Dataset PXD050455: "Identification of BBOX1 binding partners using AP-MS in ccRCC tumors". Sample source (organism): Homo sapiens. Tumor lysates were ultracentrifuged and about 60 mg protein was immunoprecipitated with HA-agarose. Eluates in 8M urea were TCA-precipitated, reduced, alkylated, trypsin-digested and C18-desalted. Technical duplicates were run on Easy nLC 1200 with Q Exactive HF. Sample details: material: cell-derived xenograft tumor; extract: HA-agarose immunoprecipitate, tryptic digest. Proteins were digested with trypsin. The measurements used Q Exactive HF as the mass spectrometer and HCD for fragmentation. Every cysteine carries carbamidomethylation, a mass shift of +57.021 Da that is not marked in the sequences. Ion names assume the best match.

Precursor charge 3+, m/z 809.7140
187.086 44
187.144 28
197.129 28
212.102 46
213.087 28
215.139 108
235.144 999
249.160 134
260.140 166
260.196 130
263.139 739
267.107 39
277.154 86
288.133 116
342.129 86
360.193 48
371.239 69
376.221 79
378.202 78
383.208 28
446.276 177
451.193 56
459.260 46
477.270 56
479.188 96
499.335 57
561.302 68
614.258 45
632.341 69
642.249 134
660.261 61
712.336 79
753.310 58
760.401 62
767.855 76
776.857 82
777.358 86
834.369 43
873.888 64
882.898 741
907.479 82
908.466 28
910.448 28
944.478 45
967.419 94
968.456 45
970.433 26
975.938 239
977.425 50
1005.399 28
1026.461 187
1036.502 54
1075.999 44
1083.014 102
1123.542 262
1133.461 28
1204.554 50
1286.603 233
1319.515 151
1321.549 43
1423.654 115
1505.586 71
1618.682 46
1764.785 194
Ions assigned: 260.196 is y2 +LK, 446.276 is y3 +W, 561.302 is y4 +D, 632.341 is y5 +A, 907.479 is y7 +FQ, 1036.502 is y8 +E, 1123.542 is y9 +S, 1286.603 is y10 +Y, 1423.654 is y11 +H, 712.336 is y11++, 776.857 is y12++ +E, 1764.785 is y14 +PD, 882.898 is y14++, 975.938 is y15++ +W, 1026.461 is y16++ +T, 1083.014 is y17++ +I, 263.139 is b2 +VY, 376.221 is b3 +I, 477.270 is b4 +T, 760.401 is b6 +WP, 834.369 is b13++, 767.855 is y12-H2O++, 873.888 is y14-H2O++, 967.419 is y15-NH3++, 459.260 is b4-H2O, 235.144 is a2, 187.144 is int. IT-CO, 197.129 is int. IT-H2O, 213.087 is int. PD, 215.139 is int. IT, 249.160 is int. YI-CO, 260.140 is int. TW-CO, 267.107 is int. EH, 277.154 is int. YI, 288.133 is int. TW, 342.129 is int. PDE, 360.193 is int. YIT-H2O, 378.202 is int. YIT, 479.188 is int. PDEH, 642.249 is int. PDEHY, 777.358 is y12++ M+1
Candidates:
1. VYITWPDEHYSEFQADWLK: 0.99
Modified residues: none
Formula: C116H155N25O33
Theoretical neutral mass: 2426.1219 Da
Explained intensity: 85%
Cleavages seen: 16 of 18
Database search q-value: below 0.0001
Order not fixed by the main ion series: V1-Y2, L18-K19